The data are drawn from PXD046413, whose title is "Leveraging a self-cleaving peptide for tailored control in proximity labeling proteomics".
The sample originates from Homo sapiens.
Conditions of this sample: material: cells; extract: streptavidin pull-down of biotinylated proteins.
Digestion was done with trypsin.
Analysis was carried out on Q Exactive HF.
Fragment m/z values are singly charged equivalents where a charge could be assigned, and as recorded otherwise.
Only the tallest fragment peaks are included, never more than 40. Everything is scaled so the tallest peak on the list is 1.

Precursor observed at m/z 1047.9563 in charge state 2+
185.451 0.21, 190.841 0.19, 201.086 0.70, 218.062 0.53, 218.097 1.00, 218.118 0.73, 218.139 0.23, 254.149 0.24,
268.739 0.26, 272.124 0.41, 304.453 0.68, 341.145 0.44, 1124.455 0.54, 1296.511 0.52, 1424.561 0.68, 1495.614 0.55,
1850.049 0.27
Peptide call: AEASIQAGAGDGEW[Dioxidation]EESEVK
Confidence in the match: 35%
Close rivals: nothing close
Neutral mass: 2093.898 Da
Marked peaks: b2 201.086 | y13 1424.561 | y14 1495.614 | y9 1124.455 | y11 1296.511 | b4-H2O 341.145 | b3 272.124